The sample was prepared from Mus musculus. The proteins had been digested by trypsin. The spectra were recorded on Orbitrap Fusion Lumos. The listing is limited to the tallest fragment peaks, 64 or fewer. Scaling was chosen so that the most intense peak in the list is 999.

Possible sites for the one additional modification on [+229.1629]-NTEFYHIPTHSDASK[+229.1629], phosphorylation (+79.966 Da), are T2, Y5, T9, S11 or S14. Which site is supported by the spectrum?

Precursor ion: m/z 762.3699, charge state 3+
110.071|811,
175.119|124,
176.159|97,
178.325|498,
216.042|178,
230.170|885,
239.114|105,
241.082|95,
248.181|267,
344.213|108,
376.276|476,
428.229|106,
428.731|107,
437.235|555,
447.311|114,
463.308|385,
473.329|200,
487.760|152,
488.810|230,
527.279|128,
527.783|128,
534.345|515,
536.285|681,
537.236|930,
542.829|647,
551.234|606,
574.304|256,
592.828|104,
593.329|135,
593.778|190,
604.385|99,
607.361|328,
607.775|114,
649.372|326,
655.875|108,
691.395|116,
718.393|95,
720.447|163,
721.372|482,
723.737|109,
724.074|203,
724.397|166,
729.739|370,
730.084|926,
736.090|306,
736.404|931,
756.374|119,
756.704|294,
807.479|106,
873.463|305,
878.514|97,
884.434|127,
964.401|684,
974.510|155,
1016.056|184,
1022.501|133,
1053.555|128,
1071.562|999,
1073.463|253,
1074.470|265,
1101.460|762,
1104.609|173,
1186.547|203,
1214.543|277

The peptide is [+229.1629]-NTEFY[+79.9663]HIPTHSDASK[+229.1629], with the modification on Y5. ion(s): b3 at 574.304 and b4 at 721.372 | fits: Y5 | does not fit: T2. Y5 accounts for b5 at 964.401, y8 at 1071.562 and b6 at 1101.460, which T9 cannot do. y5 at 736.404, y8 at 1071.562 and b6 at 1101.460: consistent with Y5, not with S11.

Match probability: 0.99
Fragment annotation:
1071.56: y8
736.40: y5
230.17: whole tag
110.07: immonium H
1101.46: b6
964.40: b5
536.29: y8(2+)
551.23: b6(2+)
437.24: y6(2+)
534.35: y3
721.37: b4
376.28: y1
463.31: y2
649.37: y4
873.46: y6
756.70: parent-H2O(3+) 13C
1214.54: b7
1074.47: a6 13C
574.30: b3
1073.46: a6
1186.55: a7
216.04: immonium Y(ph)
974.51: y7
487.76: y7(2+)
593.33: y9(2+) 13C
527.78: y8-H2O(2+) 13C
527.28: y8-H2O(2+)
1053.56: y8-H2O
756.37: parent-H2O(3+)
607.78: b7(2+)
344.21: b1
239.11: int(TH)
592.83: y9(2+)
718.39: y5-H2O